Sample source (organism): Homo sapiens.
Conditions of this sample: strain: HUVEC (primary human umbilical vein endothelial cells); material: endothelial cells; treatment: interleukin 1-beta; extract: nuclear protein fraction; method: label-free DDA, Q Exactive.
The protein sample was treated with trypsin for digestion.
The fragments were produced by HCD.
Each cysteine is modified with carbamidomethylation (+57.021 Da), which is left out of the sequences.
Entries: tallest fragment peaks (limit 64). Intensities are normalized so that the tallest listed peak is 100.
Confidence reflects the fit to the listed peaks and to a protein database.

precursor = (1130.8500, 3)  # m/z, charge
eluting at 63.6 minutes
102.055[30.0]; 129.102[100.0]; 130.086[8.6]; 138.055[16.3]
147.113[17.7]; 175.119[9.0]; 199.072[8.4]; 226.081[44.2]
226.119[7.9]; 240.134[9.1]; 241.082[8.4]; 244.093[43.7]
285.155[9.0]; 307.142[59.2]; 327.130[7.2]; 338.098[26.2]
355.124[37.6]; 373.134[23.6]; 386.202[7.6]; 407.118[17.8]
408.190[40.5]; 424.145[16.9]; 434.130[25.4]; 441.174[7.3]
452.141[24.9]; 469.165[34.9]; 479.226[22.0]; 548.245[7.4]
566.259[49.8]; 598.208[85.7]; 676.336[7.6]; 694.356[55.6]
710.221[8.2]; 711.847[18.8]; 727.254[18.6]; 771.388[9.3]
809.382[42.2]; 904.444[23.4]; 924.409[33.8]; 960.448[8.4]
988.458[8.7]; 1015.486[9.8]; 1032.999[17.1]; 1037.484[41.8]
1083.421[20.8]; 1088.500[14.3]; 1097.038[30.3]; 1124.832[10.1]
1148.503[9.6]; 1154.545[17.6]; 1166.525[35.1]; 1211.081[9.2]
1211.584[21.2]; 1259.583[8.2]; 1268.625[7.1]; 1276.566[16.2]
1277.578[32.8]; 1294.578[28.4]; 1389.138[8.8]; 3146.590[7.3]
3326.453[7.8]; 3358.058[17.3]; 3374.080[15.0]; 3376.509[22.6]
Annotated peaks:
y1 147.113
y2 307.142
y3 408.190
y4 479.226
y5 566.259
y6 694.356
y7 809.382
y8 924.409
y9 1037.484
y10 1166.525
y11 1294.578
y12^2+ 711.847
y16^2+ 904.444
y18^2+ 1032.999
y19^2+ 1097.038
y20^2+ 1154.545
y21^2+ 1211.081
b2 226.081
b3 355.124
b4 469.165
b5 598.208
b6 727.254
b9 1083.421
y1-H2O 129.102
y1-NH3 130.086
y5-H2O 548.245
y6-H2O 676.336
y11-H2O 1276.566
y11-NH3 1277.578
b3-NH3 338.098
b4-NH3 452.141
b6-NH3 710.221
a3 327.130
a4 441.174
prec-H2O^3+ 1124.832
internal NE 244.093
internal GNL 285.155
internal ENE 373.134
internal KEQ 386.202
immonium E 102.055
y21^2+ isotope 1211.584
Suggested sequence: [Gln->pyro-Glu]-QNENEEENLDKEQTGNLKQELDDKSATCK
How sure: 0.99
PTMs: cyclisation to pyroglutamate on the N-terminus
Elemental formula: C136H220N40O59S
Calculated mass: 3389.5165 Da
Matched intensity: 81%
Cleavages seen: 22 of 28
From protein: ATP-dependent RNA helicase DDX24 (DDX24, Q9GZR7)
Protein positions: 353-381
Species: Homo sapiens
Stretches of unproven order: Q1-N2, E7-N8, E12-Q13, T14-L17